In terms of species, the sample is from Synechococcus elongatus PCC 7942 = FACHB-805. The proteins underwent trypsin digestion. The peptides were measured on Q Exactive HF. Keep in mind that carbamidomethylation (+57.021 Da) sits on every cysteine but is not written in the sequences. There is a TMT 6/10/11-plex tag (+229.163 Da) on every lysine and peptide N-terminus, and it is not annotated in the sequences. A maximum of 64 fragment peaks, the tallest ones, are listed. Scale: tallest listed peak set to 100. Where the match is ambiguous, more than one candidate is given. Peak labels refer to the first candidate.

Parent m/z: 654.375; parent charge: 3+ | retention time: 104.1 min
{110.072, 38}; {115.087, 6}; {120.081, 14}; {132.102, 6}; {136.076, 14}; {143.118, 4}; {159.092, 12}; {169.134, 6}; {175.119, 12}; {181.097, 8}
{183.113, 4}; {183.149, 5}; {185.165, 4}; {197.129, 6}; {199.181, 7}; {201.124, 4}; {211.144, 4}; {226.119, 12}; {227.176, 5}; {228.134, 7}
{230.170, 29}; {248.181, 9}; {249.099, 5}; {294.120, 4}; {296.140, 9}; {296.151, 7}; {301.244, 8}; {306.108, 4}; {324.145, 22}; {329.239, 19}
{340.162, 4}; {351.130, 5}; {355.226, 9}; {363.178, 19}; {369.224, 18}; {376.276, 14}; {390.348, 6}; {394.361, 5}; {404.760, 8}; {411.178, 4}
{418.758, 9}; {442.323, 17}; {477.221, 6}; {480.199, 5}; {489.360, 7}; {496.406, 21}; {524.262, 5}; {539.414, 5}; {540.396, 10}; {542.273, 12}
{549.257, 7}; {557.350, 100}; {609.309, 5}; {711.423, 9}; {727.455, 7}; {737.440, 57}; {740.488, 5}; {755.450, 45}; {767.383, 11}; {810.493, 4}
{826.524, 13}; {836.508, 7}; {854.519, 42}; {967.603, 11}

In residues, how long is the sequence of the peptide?
Number of residues: 15.

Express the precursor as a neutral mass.
M = (m/z − 1.00728) × 3 = 1960.103 Da.

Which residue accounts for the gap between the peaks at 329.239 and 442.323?
Spacing 113.084 -> leucine or isoleucine (L/I), residue mass 113.084.

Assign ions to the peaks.
y1 +L (132.102) | y4 +HWS (542.273) | y6 +PQ (767.383) | b1 +V (329.239) | b2 +L (442.323) | b3 +D (557.350) | b5 +PT (755.450) | b6 +V (854.519) | b7 +I (967.603) | y2-H2O (201.124) | y4-H2O (524.262) | b5-H2O (737.440) | b6-H2O (836.508) | a1 (301.244) | a5 (727.455) | a6 (826.524) | int IL-CO (199.181) | int PQ (226.119) | int IL (227.176) | int LN (228.134) | int HW-CO (296.151) | int HW (324.145) | int NPQ (340.162) | int PQH (363.178) | int HWS (411.178) | int NPQH (477.221) | int PQHW (549.257) | imm H (110.072) | imm W (159.092) | intact tag (230.170)

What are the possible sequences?
VLDPTVILNPQHWSL (very strong, 99%)

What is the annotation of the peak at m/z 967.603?
m/z 967.603 is b7: the first 7 residues (VLDPTVI), charge 1+.

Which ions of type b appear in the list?
b1, b2, b3, b5, b6 and b7.